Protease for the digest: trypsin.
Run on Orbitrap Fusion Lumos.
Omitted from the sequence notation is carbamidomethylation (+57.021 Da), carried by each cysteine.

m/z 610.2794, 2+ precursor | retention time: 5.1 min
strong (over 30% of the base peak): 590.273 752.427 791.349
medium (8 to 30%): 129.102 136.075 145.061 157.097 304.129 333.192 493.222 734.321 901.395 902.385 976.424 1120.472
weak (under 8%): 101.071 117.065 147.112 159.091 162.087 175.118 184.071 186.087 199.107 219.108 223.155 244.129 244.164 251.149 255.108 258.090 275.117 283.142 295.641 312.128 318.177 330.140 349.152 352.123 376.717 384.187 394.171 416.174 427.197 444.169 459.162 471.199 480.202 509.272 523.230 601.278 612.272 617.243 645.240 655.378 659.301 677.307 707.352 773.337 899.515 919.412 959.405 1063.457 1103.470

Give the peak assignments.
y1 = 147.112, y2 = 333.192, y3 = 493.222, y4 = 590.273, y5 = 677.307, y6 = 734.321, y7 = 791.349, y8 = 919.412, y9 = 976.424, y10 = 1063.457, y11 = 1120.472, b2 = 157.097, b3 = 244.129, y5-H2O = 659.301, y7-H2O = 773.337, y8-H2O = 901.395, y8-NH3 = 902.385, y9-NH3 = 959.405, y9-NH3^2+ = 480.202, y10-H2O^2+ = 523.230, b4-H2O = 283.142, b8-H2O = 612.272, a2 = 129.102, prec-H2O^2+ = 601.278, internal GS-CO = 117.065, internal GS = 145.061, internal GQ = 186.087, internal PC = 258.090, internal GSGQ = 330.140, internal PCW = 444.169, imm(Q) = 101.071, imm(W) = 159.091

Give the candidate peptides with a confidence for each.
  VGSGQGGSPCWK (confidence 99%)

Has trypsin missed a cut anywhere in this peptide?
Count: 0.

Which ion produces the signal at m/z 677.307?
m/z 677.307 is labelled y5, which refers to the last 5 residues (SPCWK), charge 1+.

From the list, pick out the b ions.
b2 and b3.

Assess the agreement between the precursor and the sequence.
Using the theoretical m/z of 610.2799, one obtains an error of -0.7 ppm.